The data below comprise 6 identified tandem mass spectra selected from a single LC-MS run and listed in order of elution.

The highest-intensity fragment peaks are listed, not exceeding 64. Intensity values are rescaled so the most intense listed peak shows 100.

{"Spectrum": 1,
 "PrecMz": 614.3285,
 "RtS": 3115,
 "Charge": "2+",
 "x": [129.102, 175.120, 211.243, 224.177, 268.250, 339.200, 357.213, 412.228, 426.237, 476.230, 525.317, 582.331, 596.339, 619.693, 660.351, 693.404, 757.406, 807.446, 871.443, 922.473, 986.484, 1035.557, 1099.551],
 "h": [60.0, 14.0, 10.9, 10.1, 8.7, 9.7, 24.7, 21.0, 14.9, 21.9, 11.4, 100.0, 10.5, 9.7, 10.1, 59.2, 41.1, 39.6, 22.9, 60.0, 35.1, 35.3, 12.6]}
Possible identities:
1. KLDNPAIGPM[Oxidation]R, firm, 99%
Interpreted peaks:
- y1, 175.120
- b2-18, 224.177
- b3-18, 339.200
- b3, 357.213
- y4-64, 412.228
- y4, 476.230
- y5-64, 525.317
- parent-64^2+, 582.331
- y6, 660.351
- y7-64, 693.404
- y7, 757.406
- y8-64, 807.446
- y8, 871.443
- y9-64, 922.473
- y9, 986.484
- y10-64, 1035.557
- y10, 1099.551

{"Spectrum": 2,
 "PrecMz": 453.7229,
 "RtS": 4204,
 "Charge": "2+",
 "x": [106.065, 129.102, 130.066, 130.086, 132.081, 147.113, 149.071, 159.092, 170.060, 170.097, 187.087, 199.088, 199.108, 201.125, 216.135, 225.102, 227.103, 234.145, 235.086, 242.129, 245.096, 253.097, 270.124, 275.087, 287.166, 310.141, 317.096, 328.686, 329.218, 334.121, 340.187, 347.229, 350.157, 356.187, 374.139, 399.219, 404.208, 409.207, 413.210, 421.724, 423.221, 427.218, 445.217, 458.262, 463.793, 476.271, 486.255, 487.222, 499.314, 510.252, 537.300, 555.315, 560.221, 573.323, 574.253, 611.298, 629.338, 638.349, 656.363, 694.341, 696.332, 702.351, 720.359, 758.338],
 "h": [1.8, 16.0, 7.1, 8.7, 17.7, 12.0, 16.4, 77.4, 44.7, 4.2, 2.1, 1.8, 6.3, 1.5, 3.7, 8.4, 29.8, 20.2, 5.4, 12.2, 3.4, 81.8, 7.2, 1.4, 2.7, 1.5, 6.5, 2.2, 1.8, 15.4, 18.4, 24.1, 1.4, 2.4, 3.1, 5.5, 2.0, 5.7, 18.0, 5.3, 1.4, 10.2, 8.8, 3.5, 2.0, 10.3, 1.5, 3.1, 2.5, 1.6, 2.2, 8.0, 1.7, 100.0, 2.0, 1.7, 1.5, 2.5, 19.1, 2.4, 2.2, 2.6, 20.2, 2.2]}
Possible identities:
1. WM[Oxidation]PELSK, firm, 99%
Interpreted peaks:
- y1-18, 129.102
- y1-17, 130.086
- y1, 147.113
- Imm-W, 159.092
- int PE-28, 199.108
- int LS, 201.125
- y2-18, 216.135
- int PE, 227.103
- y2, 234.145
- int M[Oxidation]P, 245.096
- b2-64, 270.124
- y5^2+, 287.166
- y3-18, 329.218
- b2, 334.121
- int PEL, 340.187
- y3, 347.229
- int M[Oxidation]PE, 374.139
- parent-64^2+, 421.724
- int PELS, 427.218
- y4-18, 458.262
- y4, 476.271
- int M[Oxidation]PEL, 487.222
- y5-18, 555.315
- b4, 560.221
- y5, 573.323
- y6-64, 656.363
- b6-64, 696.332
- y6-18, 702.351
- y6, 720.359

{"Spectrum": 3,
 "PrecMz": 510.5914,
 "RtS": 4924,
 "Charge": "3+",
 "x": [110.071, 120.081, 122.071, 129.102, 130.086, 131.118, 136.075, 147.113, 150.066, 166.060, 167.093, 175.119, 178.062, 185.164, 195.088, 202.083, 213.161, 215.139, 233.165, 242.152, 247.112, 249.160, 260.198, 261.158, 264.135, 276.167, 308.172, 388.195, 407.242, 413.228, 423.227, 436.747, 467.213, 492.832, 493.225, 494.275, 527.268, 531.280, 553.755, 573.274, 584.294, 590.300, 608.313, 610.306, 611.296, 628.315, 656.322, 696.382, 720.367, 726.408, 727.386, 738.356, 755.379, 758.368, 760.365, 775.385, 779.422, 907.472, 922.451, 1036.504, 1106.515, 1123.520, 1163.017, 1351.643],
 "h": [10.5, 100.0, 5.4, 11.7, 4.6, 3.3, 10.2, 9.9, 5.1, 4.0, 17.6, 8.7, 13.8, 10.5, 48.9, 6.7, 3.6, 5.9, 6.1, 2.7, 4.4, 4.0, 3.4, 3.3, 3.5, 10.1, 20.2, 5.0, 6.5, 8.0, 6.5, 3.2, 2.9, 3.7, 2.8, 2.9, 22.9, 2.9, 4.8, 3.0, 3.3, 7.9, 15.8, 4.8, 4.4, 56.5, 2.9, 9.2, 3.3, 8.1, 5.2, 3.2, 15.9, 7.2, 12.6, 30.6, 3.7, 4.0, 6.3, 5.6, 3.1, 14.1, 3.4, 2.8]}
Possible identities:
1. GHLVSNFFTNHTR, firm, 99%
Interpreted peaks:
- Imm-H, 110.071
- Imm-F, 120.081
- a2, 167.093
- y1, 175.119
- int LV-28, 185.164
- b2, 195.088
- int SN, 202.083
- int LV, 213.161
- y4^2+, 264.135
- y2, 276.167
- b3, 308.172
- y6^2+, 388.195
- b4, 407.242
- y3, 413.228
- b5, 494.275
- y4, 527.268
- y9-17^2+, 553.755
- b6-18, 590.300
- b6, 608.313
- y5-18, 610.306
- y5-17, 611.296
- y5, 628.315
- a7, 727.386
- b7-17, 738.356
- b7, 755.379
- y6-17, 758.368
- y6, 775.385
- y7, 922.451
- y8, 1036.504
- y9-17, 1106.515
- y9, 1123.520

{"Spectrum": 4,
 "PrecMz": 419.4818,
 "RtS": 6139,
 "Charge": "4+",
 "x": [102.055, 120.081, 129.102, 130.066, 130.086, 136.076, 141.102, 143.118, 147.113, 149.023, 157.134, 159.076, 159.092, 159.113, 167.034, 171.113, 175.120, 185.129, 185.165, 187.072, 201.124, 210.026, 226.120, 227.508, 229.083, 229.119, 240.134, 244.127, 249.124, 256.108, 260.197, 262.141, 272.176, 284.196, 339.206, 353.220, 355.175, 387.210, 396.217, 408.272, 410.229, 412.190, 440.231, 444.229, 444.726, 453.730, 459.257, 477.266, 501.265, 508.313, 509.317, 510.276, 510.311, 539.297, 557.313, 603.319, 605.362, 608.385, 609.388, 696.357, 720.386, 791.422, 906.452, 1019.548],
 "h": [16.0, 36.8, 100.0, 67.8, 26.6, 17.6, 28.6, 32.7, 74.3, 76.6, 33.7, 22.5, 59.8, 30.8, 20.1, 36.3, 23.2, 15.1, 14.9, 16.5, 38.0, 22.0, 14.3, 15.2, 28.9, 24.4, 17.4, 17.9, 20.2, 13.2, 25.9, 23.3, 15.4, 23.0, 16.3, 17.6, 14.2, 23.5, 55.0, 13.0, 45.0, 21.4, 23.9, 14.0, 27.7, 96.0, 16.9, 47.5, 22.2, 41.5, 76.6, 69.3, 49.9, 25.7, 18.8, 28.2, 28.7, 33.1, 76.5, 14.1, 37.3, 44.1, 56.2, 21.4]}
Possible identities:
1. VALWSVLDADKSKDK, firm, 99%
Interpreted peaks:
- y1-18, 129.102
- y1-17, 130.086
- a2, 143.118
- y1, 147.113
- int AL-28, 157.134
- int DA-28, 159.076
- Imm-W, 159.092
- b2, 171.113
- int AL, 185.129
- int DA, 187.072
- int LD-28, 201.124
- int LD, 229.119
- y2-18, 244.127
- y2, 262.141
- b3, 284.196
- y7-18^2+, 387.210
- y7^2+, 396.217
- y8-18^2+, 444.726
- y8^2+, 453.730
- y4-18, 459.257
- y4, 477.266
- y9-18^2+, 501.265
- y9^2+, 510.276
- b5-18, 539.297
- b5, 557.313
- y11^2+, 603.319
- y5, 605.362
- y12^2+, 696.357
- y6, 720.386
- y7, 791.422
- y8, 906.452
- y9, 1019.548

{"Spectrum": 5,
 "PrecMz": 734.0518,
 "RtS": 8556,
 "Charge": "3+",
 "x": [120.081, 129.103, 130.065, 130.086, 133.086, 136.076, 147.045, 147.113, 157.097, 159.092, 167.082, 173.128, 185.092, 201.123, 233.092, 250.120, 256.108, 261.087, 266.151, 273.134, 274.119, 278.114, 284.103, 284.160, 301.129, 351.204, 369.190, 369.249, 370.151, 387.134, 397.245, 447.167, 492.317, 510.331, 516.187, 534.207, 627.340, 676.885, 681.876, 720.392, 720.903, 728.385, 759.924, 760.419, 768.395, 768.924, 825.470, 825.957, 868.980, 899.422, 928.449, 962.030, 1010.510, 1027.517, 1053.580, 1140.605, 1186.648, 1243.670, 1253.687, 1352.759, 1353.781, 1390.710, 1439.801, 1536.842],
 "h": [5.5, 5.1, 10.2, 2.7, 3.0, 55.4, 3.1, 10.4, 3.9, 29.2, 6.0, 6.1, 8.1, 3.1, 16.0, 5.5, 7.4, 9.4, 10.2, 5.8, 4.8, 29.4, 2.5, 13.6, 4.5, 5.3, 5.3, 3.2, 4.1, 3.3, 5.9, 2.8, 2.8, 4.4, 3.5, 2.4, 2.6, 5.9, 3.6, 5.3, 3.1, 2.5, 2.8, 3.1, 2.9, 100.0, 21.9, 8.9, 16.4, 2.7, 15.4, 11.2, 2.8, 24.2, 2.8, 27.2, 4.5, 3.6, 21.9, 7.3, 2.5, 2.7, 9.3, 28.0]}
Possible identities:
1. YNWSLPSVLLVYREEGFK, firm, 99%
Interpreted peaks:
- Imm-F, 120.081
- y1-18, 129.103
- y1-17, 130.086
- Imm-Y, 136.076
- y1, 147.113
- int PS-28, 157.097
- Imm-W, 159.092
- int PS-18, 167.082
- int SL-28, 173.128
- int PS, 185.092
- int SL, 201.123
- a2, 250.120
- int WS-18, 256.108
- b2-17, 261.087
- int PSV-18, 266.151
- int NW-28, 273.134
- int WS, 274.119
- b2, 278.114
- int PSV, 284.160
- int NW, 301.129
- y3, 351.204
- int LPSV, 397.245
- b3-17, 447.167
- int PSVLL, 510.331
- b4-17, 534.207
- y10^2+, 627.340
- y11^2+, 676.885
- y12^2+, 720.392
- parent-17^3+, 728.385
- y13-18^2+, 759.924
- y13-17^2+, 760.419
- y13^2+, 768.924
- y14^2+, 825.470
- y15^2+, 868.980
- y7, 928.449
- y16^2+, 962.030
- y8-17, 1010.510
- y8, 1027.517
- y9, 1140.605
- y10, 1253.687
- y11, 1352.759
- y12, 1439.801
- y13, 1536.842

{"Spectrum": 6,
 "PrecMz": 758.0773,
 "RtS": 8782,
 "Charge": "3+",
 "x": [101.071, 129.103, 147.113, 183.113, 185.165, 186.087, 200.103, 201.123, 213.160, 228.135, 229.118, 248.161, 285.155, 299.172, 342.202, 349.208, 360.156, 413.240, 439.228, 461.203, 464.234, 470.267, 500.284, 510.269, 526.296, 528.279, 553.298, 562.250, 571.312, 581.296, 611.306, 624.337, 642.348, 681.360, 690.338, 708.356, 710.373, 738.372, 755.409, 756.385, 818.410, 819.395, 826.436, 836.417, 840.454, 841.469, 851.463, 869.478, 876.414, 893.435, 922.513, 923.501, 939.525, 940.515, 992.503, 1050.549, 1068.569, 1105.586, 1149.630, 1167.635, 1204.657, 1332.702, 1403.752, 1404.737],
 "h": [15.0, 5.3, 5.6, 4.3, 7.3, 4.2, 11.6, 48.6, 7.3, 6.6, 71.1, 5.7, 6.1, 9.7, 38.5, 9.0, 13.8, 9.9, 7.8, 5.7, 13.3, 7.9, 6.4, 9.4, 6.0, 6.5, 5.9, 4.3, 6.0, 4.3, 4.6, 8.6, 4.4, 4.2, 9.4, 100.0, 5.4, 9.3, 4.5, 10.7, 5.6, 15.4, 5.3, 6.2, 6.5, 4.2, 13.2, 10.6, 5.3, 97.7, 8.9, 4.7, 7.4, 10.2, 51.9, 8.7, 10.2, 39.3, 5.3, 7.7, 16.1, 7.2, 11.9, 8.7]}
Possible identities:
1. DLLAGTAGGIAQVLVGQPFDTTK, firm, 99%
Interpreted peaks:
- Imm-Q, 101.071
- y1-18, 129.103
- y1, 147.113
- int VL-28, 185.165
- int GQ, 186.087
- int AQ, 200.103
- a2, 201.123
- int VL, 213.160
- int QV, 228.135
- b2, 229.118
- y2, 248.161
- int VGQ, 285.155
- int AQV, 299.172
- b3, 342.202
- y3, 349.208
- int PFD, 360.156
- b4, 413.240
- int PFDT, 461.203
- y4, 464.234
- b5, 470.267
- y10^2+, 553.298
- int PFDTT, 562.250
- b6, 571.312
- y5, 611.306
- b7-18, 624.337
- b7, 642.348
- b8-18, 681.360
- y6-18, 690.338
- y6, 708.356
- b9-18, 738.372
- b9, 756.385
- y7-18, 818.410
- y7-17, 819.395
- y7, 836.417
- y17^2+, 851.463
- b10, 869.478
- y8-17, 876.414
- y8, 893.435
- b11, 940.515
- y9, 992.503
- b12-18, 1050.549
- b12, 1068.569
- y10, 1105.586
- b13-18, 1149.630
- b13, 1167.635
- y11, 1204.657
- y13, 1403.752

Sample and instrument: This one is from Saccharomyces cerevisiae. Experimental condition: material: mitochondria. Enzyme used for proteolysis: trypsin. MS/MS acquired on Orbitrap Exploris 480.